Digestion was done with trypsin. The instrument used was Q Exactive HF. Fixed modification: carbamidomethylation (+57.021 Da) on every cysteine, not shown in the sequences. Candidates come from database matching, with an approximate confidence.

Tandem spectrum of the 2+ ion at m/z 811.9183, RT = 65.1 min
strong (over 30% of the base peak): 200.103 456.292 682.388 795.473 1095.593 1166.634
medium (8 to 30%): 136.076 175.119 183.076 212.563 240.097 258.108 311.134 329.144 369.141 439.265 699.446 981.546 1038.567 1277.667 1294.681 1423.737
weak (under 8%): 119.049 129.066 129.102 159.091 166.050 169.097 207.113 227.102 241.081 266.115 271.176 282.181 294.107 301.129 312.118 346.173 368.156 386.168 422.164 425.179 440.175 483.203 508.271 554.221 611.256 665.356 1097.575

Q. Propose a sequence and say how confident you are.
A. AQEQAGGWLPEPAIR (99%)

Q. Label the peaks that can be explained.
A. 129.066 int. AG | 159.091 imm W | 169.097 int. PA | 175.119 y1 | 183.076 b2-NH3 | 200.103 b2 | 227.102 int. PE | 240.097 int. QE-H2O | 258.108 int. QE | 271.176 y2-NH3 | 282.181 int. PAI | 301.129 int. GGW | 311.134 b3-H2O | 312.118 b3-NH3 | 329.144 b3 | 368.156 int. QEQ-H2O | 386.168 int. QEQ | 439.265 y4-NH3 | 440.175 b4-NH3 | 456.292 y4 | 665.356 y6-NH3 | 682.388 y6 | 795.473 y7 | 981.546 y8 | 1038.567 y9 | 1095.593 y10 | 1166.634 y11 | 1277.667 y12-NH3 | 1294.681 y12 | 1423.737 y13

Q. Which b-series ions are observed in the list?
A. b2 and b3.

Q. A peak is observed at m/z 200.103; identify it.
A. The peak at m/z 200.103 belongs to b2, i.e. the first 2 residues (AQ), charge 1+.